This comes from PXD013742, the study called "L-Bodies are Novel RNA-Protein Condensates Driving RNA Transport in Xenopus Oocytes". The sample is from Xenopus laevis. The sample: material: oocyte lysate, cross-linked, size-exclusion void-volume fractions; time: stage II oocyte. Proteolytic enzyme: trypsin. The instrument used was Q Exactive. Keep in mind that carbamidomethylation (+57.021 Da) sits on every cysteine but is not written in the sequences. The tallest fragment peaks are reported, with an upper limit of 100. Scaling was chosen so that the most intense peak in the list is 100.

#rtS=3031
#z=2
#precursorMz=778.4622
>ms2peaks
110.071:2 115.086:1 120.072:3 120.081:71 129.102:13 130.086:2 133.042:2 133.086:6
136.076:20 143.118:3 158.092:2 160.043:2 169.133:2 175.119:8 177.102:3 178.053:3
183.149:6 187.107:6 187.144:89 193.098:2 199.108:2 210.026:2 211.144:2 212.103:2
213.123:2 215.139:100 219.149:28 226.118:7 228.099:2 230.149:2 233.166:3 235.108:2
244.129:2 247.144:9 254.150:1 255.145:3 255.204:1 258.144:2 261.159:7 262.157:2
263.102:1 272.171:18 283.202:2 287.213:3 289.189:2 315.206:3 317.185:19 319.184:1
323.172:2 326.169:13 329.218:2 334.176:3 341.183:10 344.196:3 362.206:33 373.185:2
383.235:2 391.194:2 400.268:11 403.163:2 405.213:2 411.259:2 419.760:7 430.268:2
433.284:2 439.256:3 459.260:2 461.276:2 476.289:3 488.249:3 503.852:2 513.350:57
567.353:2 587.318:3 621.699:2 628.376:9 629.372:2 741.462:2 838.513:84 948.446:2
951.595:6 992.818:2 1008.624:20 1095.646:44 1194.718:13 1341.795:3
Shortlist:
  TLFVSGLPIDIKPR: leaning
  TLFVSGLPLDIKPR: doubtful
I/L variants: identical fragment masses.
Precursor neutral mass: 1554.910 Da
Explained peaks for the first candidate: 175.119 -> y1 | 272.171 -> y2 | 400.268 -> y3 | 513.350 -> y4 | 628.376 -> y5 | 741.462 -> y6 | 838.513 -> y7 | 419.760 -> y7(2+) | 951.595 -> y8 | 1008.624 -> y9 | 1095.646 -> y10 | 1194.718 -> y11 | 1341.795 -> y12 | 215.139 -> b2 | 362.206 -> b3 | 461.276 -> b4 | 158.092 -> y1-17 | 255.145 -> y2-17 | 383.235 -> y3-17 | 344.196 -> b3-18 | 587.318 -> b6-18 | 187.144 -> a2 | 433.284 -> a4 | 183.149 -> internal-LP-28 | 187.107 -> internal-VS | 211.144 -> internal-LP | 219.149 -> internal-FV-28 | 226.118 -> internal-VSG-18 | 233.166 -> internal-LF-28 | 244.129 -> internal-VSG | 247.144 -> internal-FV | 258.144 -> internal-SGL | 261.159 -> internal-LF | 326.169 -> internal-PID | 334.176 -> internal-FVS | 391.194 -> internal-FVSG | 439.256 -> internal-LPID | 567.353 -> internal-PIDIK | 120.081 -> F immonium